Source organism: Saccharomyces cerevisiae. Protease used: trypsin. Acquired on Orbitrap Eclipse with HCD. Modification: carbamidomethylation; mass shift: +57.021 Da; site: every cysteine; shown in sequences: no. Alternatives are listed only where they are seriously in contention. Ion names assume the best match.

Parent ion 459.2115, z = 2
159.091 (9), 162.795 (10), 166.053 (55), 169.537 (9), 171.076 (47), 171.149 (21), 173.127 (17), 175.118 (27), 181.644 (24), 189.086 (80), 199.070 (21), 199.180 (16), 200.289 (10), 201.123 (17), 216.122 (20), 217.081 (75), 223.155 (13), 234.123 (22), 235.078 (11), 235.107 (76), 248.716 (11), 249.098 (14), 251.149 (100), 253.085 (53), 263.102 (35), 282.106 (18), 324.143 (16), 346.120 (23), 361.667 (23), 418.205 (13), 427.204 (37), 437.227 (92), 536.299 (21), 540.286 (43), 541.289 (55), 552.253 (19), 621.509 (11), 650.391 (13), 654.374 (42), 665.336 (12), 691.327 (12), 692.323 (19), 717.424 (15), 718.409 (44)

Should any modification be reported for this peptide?
Yes, modified as follows: oxidation on M7.

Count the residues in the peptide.
7 residues in total.

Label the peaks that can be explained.
159.091 [Imm-W], 166.053 [y1], 189.086 [y2-CH4SO], 223.155 [a2], 235.078 [y2-H2O], 251.149 [b2], 253.085 [y2], 437.227 [b3], 536.299 [b4], 552.253 [internal HWVE], 665.336 [b5]

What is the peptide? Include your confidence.
LHWVESM(ox)
Assignment confidence: 99%

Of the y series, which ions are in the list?
y1 and y2.